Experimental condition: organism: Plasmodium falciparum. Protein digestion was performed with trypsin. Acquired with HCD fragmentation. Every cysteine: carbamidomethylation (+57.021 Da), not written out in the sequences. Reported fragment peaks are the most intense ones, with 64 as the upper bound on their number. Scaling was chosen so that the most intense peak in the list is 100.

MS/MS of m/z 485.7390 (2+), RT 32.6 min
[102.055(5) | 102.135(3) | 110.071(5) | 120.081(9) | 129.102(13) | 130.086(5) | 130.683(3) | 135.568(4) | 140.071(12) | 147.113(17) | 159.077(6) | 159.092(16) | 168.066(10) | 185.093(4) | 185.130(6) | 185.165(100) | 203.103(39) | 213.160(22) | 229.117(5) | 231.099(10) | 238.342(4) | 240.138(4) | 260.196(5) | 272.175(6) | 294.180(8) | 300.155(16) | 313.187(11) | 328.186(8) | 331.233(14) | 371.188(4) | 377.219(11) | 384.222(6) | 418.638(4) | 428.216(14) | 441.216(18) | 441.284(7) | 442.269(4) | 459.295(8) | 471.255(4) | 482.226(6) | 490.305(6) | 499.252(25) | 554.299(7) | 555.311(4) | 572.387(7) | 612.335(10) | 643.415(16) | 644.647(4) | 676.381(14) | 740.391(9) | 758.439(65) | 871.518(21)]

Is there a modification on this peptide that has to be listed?
Yes (oxidation on M5).

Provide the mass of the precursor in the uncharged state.
Neutral mass = 2 × (m/z − 1.00728) = 969.463 Da.

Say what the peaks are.
y1+ +K at 147.113; y2+ +F at 294.180; y3+ +M(ox) at 441.216; y4+ +I at 554.299; y5+ +W at 740.391; b2+ +TE at 231.099; y1-H2O+ at 129.102; y1-NH3+ at 130.086; y3-CH4SO+ at 377.219; y4-CH4SO+ at 490.305; y5-CH4SO+ at 676.381; a2+ at 203.103; imm E at 102.055; imm F at 120.081; imm W at 159.092

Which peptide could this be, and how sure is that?
TEWIM(ox)FK
Match probability: 0.99

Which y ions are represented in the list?
y1, y2, y3, y4 and y5.

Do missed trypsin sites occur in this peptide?
None were missed.

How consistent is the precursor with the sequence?
The error is +0.5 ppm relative to the theoretical m/z of 485.7388.

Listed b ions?
b2.